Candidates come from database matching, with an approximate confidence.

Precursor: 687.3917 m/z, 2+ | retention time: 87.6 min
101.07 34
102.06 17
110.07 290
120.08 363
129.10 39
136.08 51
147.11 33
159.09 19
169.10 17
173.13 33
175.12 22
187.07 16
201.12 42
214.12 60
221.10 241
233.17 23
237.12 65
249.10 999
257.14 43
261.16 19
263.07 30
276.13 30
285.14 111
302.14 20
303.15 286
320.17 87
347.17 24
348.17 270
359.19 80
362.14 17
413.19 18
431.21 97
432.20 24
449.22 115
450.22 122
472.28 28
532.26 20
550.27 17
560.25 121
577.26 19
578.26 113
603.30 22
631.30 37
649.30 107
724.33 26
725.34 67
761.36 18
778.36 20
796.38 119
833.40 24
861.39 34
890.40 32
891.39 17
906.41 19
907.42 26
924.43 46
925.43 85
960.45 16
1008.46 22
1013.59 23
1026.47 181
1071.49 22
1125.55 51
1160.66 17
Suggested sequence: VNFTVEVLLPDK
Match confidence: 0.90
Modifications: none
Error: +6.3 ppm
Matched intensity: 13%
From protein: SEC14-like protein 2 (SEC14L2, O76054)
Protein positions: 377-388
Measured neutral mass: 1372.769 Da
Identified fragments:
101.07 34 n/a
102.06 17 E immonium
110.07 290 n/a
120.08 363 F immonium
129.10 39 y1-H2O+
136.08 51 n/a
147.11 33 y1+
159.09 19 n/a
169.10 17 n/a
173.13 33 n/a
175.12 22 n/a
187.07 16 n/a
201.12 42 n/a
214.12 60 b2+
221.10 241 n/a
233.17 23 n/a
237.12 65 n/a
249.10 999 n/a
257.14 43 n/a
261.16 19 n/a
263.07 30 n/a
276.13 30 n/a
285.14 111 n/a
302.14 20 n/a
303.15 286 n/a
320.17 87 n/a
347.17 24 n/a
348.17 270 n/a
359.19 80 y3+
362.14 17 n/a
413.19 18 n/a
431.21 97 n/a
432.20 24 n/a
449.22 115 n/a
450.22 122 n/a
472.28 28 y4+
532.26 20 n/a
550.27 17 n/a
560.25 121 n/a
577.26 19 n/a
578.26 113 n/a
603.30 22 n/a
631.30 37 n/a
649.30 107 n/a
724.33 26 n/a
725.34 67 n/a
761.36 18 n/a
778.36 20 n/a
796.38 119 n/a
833.40 24 n/a
861.39 34 n/a
890.40 32 n/a
891.39 17 n/a
906.41 19 n/a
907.42 26 n/a
924.43 46 n/a
925.43 85 n/a
960.45 16 n/a
1008.46 22 n/a
1013.59 23 y9+
1026.47 181 n/a
1071.49 22 n/a
1125.55 51 n/a
1160.66 17 y10+

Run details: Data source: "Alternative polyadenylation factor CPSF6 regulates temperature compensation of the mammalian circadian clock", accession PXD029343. Source organism: Homo sapiens. Experimental condition: strain: U-2 OS; material: cells. For digestion, trypsin was used. The spectra come from Q Exactive HF, and fragmentation was by HCD.